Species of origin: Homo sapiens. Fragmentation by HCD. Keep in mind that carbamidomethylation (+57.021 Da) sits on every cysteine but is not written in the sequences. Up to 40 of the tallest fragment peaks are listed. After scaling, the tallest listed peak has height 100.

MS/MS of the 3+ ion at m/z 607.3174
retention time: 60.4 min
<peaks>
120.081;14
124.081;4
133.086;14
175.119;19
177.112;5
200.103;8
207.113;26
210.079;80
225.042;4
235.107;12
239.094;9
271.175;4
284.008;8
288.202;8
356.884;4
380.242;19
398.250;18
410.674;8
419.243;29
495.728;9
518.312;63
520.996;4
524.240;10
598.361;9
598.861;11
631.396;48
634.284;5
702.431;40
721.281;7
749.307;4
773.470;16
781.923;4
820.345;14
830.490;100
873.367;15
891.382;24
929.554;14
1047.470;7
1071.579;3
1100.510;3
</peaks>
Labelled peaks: [(120.081, "imm(F)"), (175.119, "y1"), (200.103, "internal-GAA"), (207.113, "a2"), (235.107, "b2"), (271.175, "y2-NH3"), (288.202, "y2"), (419.243, "y3"), (518.312, "y4"), (631.396, "y5"), (634.284, "b6"), (702.431, "y6"), (749.307, "b7"), (773.470, "y7"), (820.345, "b8"), (830.490, "y8"), (873.367, "b9-H2O"), (891.382, "b9"), (929.554, "y9"), (1047.470, "b11"), (1100.510, "b12-H2O")]
Suggested sequence: SFGQDVDAAVGAALVMLR
Match confidence: 0.99
Calculated mass: 1818.9298 Da
Share of listed intensity explained: 67%
Cleavages seen: 13 of 17
Protein: Sedoheptulokinase (SHPK, Q9UHJ6)
Taxon: Homo sapiens
Measured neutral mass: 1818.930 Da